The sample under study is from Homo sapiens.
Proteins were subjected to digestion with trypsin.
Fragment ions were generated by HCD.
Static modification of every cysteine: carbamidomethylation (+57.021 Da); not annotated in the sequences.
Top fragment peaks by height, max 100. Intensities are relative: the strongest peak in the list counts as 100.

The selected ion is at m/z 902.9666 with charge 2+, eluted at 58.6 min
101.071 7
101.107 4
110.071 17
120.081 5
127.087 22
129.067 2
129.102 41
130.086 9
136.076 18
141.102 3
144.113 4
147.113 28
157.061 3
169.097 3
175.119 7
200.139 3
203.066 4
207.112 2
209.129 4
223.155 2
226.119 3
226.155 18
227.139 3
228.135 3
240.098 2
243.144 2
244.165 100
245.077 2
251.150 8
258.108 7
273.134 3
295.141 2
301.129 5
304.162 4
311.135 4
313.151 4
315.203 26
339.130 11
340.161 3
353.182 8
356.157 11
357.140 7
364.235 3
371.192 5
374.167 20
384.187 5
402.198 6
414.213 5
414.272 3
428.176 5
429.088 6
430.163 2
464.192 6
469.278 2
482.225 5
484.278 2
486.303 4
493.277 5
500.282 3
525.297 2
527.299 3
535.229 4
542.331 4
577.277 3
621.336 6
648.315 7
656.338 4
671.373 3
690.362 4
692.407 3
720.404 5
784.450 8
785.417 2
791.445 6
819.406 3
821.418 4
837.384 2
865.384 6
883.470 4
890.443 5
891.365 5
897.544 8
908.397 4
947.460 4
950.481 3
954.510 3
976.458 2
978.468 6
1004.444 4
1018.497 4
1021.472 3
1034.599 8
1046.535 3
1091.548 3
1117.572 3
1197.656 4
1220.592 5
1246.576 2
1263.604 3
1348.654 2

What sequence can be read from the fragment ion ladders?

The precursor, m/z 902.9666 with charge state 2+, has neutral mass 1803.919 Da.

y-ion ladder, read starting at the C-terminus, from H2O plus a proton (19.018):
y1 147.113: +128.095 = K
y2 244.165: +97.052 = P
y3 315.203: +71.038 = A
y4 414.272: +99.069 = V
y5 542.331: +128.059 = Q
y6 671.373: +129.042 = E
y7 784.450: +113.077 = L/I
y8 897.544: +113.094 = L/I
y9 1034.599: +137.055 = H
y10 1197.656: +163.057 = Y
Step from the final y ion to the whole peptide (MH+): 607.27 = a stretch of undetermined residues

b series, read from the N-terminus, starting from a proton (1.007):
b? 374.167: +373.160 = a stretch of undetermined residues
b? 908.397: +534.230 = a stretch of undetermined residues
b? 1021.472: +113.075 = L/I
b? 1263.604: +242.132 = possibly E + L/I, or K + N (order not shown)

b 374.167 plus y 1197.656 differs from the neutral mass plus two protons by 234.11 = possibly A + Y, or F + S, or H + P (order not shown)

Partial sequence: (373.160 Da)(234.11 Da)YHLLEQVAPK. L stands for leucine or isoleucine, which have the same mass.

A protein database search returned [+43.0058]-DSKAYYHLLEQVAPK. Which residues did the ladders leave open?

373.160 = [+43.0058]-DSK (calculated 373.160)
234.11 = AY (calculated 234.100)
The whole peptide comes to 1803.916 Da, against 1803.919 measured.

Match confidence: 95%
Ions assigned:
  101.071 immonium Q
  101.107 immonium K
  110.071 immonium H
  129.102 y1-H2O
  130.086 y1-NH3
  136.076 immonium Y
  141.102 internal-AP-CO
  147.113 y1
  169.097 internal-AP
  200.139 internal-KA
  223.155 internal-HL-CO
  226.155 y2-H2O
  227.139 y2-NH3
  228.135 internal-QV
  240.098 internal-EQ-H2O
  244.165 y2
  251.150 internal-HL
  258.108 internal-EQ
  273.134 internal-YH-CO
  301.129 internal-YH
  315.203 y3
  353.182 internal-LEQ-H2O
  356.157 b3-H2O
  357.140 b3-NH3
  364.235 internal-HLL
  371.192 internal-LEQ
  374.167 b3
  414.213 internal-YHL
  414.272 y4
  428.176 b4-NH3
  464.192 internal-YYH
  484.278 internal-LLEQ
  493.277 internal-HLLE
  525.297 y5-NH3
  527.299 internal-YHLL
  535.229 internal-AYYH
  542.331 y5
  577.277 internal-YYHL
  671.373 y6
  784.450 y7
  891.365 b7-NH3
  897.544 y8
  908.397 b7
  1004.444 b8-NH3
  1021.472 b8
  1034.599 y9
  1197.656 y10
  1246.576 b10-NH3
  1263.604 b10